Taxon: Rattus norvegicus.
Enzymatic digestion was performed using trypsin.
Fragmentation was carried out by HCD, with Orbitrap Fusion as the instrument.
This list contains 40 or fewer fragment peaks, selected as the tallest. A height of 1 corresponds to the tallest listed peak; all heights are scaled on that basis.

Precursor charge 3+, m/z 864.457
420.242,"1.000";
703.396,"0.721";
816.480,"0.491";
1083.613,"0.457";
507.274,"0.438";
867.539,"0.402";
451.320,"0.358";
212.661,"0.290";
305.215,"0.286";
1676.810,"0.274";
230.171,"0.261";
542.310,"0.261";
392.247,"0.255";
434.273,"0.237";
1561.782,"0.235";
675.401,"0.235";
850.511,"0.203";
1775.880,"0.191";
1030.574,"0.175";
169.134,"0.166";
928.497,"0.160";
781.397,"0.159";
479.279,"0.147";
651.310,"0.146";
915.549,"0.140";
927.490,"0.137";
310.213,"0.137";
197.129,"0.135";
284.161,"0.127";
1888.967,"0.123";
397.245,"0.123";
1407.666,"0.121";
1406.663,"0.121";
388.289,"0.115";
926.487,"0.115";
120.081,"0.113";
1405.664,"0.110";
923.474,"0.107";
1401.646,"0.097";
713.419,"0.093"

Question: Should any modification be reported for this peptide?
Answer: Yes. Present: a TMTpro tag on the N-terminus and a TMTpro tag on K17.

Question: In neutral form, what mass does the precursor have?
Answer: 2590.349 Da = 3 × (m/z − 1.00728).

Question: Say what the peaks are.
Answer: immonium F at 120.08, internal PV-CO at 169.13, internal PV at 197.13, internal SPV at 284.16, intact tag at 305.22, internal PVL at 310.21, a1 at 392.25, internal SPVL at 397.25, b1 at 420.24, y4^2 at 434.27, y1 at 451.32, a2 at 479.28, b2 at 507.27, y6^2 at 542.31, a4 at 675.40, b4 at 703.40, y10^2 at 781.40, b5 at 816.48, y4-NH3 at 850.51, y4 at 867.54, b6 at 915.55, b7 at 1030.57, y6 at 1083.61, y10 at 1561.78, y11 at 1676.81, y12 at 1775.88, y13 at 1888.97

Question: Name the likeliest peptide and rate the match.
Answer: (+304.21)-DSPVLVDSFEDSEPYRK(+304.21) [99%]

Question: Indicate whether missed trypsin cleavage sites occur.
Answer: 1, on the C-terminal side of R16.

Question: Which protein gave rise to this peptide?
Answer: Histidine-rich glycoprotein (Hrg, Q99PS8), residues 138 to 154.

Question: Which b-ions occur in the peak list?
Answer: b1, b2, b4, b5, b6 and b7.